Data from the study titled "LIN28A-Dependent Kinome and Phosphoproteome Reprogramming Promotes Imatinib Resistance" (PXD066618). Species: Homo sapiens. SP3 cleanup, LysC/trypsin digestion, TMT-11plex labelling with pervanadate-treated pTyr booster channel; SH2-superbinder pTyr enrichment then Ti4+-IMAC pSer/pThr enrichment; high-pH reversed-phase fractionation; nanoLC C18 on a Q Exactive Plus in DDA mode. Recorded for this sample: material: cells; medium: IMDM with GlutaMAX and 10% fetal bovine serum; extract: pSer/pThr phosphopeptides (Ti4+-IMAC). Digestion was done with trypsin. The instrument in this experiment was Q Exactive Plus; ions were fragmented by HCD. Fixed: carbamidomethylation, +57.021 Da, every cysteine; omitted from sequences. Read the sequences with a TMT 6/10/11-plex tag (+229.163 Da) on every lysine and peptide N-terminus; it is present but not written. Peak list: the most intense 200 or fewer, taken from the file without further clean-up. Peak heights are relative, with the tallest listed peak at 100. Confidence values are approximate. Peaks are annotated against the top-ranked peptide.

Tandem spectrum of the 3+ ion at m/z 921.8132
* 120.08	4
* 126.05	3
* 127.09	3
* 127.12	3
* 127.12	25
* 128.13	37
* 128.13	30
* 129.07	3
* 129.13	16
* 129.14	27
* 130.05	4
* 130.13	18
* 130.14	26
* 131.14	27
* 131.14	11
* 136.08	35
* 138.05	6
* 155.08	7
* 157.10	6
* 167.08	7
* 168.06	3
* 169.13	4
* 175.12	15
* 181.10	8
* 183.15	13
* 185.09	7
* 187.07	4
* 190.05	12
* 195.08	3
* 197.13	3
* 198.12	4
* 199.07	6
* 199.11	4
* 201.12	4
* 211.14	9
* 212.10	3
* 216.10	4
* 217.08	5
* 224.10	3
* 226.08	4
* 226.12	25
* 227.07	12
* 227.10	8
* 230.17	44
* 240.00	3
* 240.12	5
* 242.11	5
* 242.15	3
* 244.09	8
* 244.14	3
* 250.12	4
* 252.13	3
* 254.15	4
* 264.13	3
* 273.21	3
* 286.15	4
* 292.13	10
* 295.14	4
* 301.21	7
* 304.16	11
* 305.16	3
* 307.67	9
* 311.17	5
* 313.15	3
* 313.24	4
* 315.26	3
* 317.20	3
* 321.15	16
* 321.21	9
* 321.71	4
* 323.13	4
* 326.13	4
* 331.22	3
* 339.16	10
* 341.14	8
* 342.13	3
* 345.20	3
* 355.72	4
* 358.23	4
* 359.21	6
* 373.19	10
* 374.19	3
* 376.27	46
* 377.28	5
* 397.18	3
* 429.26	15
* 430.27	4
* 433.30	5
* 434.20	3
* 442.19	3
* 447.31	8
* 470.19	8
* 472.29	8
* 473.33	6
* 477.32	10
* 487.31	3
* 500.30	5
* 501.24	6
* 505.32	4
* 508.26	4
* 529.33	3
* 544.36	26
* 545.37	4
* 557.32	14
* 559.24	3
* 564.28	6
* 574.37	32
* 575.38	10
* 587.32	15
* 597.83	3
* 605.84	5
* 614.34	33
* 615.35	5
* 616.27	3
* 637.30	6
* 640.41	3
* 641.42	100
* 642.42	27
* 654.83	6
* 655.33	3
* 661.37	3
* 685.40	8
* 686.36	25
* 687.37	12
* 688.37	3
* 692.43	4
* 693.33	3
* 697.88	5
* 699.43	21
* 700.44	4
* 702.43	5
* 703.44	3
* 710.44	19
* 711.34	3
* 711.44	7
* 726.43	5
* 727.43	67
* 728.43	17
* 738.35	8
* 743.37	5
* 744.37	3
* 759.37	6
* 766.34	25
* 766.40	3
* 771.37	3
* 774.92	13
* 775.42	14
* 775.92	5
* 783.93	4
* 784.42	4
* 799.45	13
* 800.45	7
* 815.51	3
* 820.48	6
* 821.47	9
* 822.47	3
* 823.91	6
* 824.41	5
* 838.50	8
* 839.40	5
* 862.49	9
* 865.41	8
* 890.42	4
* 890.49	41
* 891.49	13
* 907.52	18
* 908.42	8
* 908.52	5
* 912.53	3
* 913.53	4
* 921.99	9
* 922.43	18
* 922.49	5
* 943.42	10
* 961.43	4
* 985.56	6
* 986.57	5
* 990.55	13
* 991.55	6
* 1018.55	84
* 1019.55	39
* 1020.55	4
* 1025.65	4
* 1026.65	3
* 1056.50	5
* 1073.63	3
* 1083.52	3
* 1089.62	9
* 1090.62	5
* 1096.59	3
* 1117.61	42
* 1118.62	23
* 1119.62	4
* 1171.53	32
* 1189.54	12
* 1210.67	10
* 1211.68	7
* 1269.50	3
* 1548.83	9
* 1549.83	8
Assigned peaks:
376.27  y1+
447.31  y2+
544.36  y3+
641.42  y4+
321.21  y4++
654.83  y9++
823.91  y13++
301.21  b1+
429.26  b2+
557.32  b3+
614.34  b4+
727.43  b5+
890.49  b6+
1018.55  b7+
1117.61  b8+
710.44  y5-H3PO4+
355.72  y5-H3PO4++
838.50  y6-H3PO4+
985.56  y7-H3PO4+
1210.67  y9-H3PO4+
605.84  y9-H3PO4++
697.88  y11-H3PO4++
1548.83  y13-H3PO4+
774.92  y13-H3PO4++
273.21  a1+
529.33  a3+
699.43  a5+
862.49  a6+
990.55  a7+
1089.62  a8+
127.09  int. PG-CO
155.08  int. PG
157.10  int. PS-CO
167.08  int. PS-H2O
169.13  int. VP-CO
185.09  int. PS
197.13  int. VP
198.12  int. PQ-CO
224.10  int. GPS-H2O
226.12  int. PQ
242.11  int. GPS
252.13  int. PGP
254.15  int. VPG
264.13  int. YQ-CO
292.13  int. YQ
295.14  int. SPQ-H2O
313.15  int. SPQ
339.16  int. PGPS
373.19  int. PQF
501.24  int. PQFQ
564.28  int. PGPSPQ
120.08  F immonium
136.08  Y immonium
230.17  whole tag
127.12  reporter
127.12  reporter
128.13  reporter
128.13  reporter
129.13  reporter
129.14  reporter
130.13  reporter
130.14  reporter
131.14  reporter
131.14  reporter
321.71  y4++ 13C
374.19  int. PQF 13C
377.28  y1+ 13C
430.27  b2+ 13C
545.37  y3+ 13C
615.35  b4+ 13C
642.42  y4+ 13C
655.33  y9++ 13C
700.44  a5+ 13C
711.44  y5-H3PO4+ 13C
728.43  b5+ 13C
775.42  y13-H3PO4++ 13C
775.92  y13-H3PO4++ 13C2
824.41  y13++ 13C
891.49  b6+ 13C
986.57  y7-H3PO4+ 13C
991.55  a7+ 13C
1019.55  b7+ 13C
1020.55  b7+ 13C2
1090.62  a8+ 13C
1118.62  b8+ 13C
1119.62  b8+ 13C2
1211.68  y9-H3PO4+ 13C
1549.83  y13-H3PO4+ 13C
Top candidate: AQQGLYQVPGPSPQFQS[Phospho]PPAK, probability 99%
Molecular formula: C117[13C]8H194N29[15N]2O37P | Calculated mass: 2762.4199 Da | Bond coverage: 13 of 20 | Taxon: Homo sapiens | Residues the ladder does not order: P9-S12, P13-S17